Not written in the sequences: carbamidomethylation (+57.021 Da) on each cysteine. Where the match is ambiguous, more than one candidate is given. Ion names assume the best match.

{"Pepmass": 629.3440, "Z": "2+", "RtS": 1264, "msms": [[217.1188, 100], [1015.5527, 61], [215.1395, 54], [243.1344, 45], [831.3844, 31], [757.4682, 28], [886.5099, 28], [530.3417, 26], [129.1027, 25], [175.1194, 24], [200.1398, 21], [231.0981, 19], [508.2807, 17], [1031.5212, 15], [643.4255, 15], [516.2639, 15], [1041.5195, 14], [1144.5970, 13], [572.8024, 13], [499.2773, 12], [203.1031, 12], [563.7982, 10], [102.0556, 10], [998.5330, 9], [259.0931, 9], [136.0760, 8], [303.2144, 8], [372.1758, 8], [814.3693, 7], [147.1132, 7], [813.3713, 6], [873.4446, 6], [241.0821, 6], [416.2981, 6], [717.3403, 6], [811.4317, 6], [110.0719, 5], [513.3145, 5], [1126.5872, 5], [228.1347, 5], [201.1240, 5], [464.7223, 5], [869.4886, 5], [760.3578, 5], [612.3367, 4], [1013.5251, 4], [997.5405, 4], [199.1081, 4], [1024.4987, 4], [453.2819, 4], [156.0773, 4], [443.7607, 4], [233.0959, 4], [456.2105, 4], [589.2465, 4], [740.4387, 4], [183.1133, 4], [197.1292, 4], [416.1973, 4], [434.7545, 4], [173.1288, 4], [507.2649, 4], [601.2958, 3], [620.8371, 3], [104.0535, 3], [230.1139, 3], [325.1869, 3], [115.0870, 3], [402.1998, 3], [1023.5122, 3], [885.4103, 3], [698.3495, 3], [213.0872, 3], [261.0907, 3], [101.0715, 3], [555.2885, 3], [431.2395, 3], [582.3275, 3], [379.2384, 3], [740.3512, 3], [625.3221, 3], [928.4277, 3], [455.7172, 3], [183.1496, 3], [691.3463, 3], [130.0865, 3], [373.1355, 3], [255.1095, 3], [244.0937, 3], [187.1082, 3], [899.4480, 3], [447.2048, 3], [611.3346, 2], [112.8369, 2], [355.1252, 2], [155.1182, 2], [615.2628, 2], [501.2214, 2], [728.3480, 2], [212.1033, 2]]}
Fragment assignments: y8 at 1015.55, a2 at 215.14, b2 at 243.13, y6 at 757.47, y7 at 886.51, y4 at 530.34, y1 at 175.12, NI-CO internal at 200.14, EE-CO internal at 231.10, y8^2 at 508.28, y5 at 643.43, y9 at 1144.60, y9^2 at 572.80, y8-H2O^2 at 499.28, y9-H2O^2 at 563.80, imm. E at 102.06, y8-NH3 at 998.53, EE internal at 259.09, y2 at 303.21, b3 at 372.18, EE-H2O internal at 241.08, y3 at 416.30, y4-NH3 at 513.31, y9-H2O at 1126.59, NI internal at 228.13, y7-NH3 at 869.49, y8-H2O at 997.54, y7^2 at 443.76, y6-NH3 at 740.44, y7-H2O^2 at 434.75, precursor-NH3^2 at 620.84, y6^2 at 379.24, EEN internal at 373.14, EN internal at 244.09, EEN-H2O internal at 355.13, b5 at 615.26, b4 at 501.22, b6 at 728.35
Peptide: LEEENINLKR (0.99)
Molecular formula: C53H92N16O19
Theoretical neutral mass: 1256.6725 Da
Mass error: +0.8 ppm
Backbone bonds with an ion: 9 of 9
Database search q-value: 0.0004

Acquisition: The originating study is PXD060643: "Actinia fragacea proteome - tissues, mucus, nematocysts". The sample was taken from Actinia fragacea. The digest was prepared with trypsin. MS instrument: Q Exactive HF | fragmentation: HCD.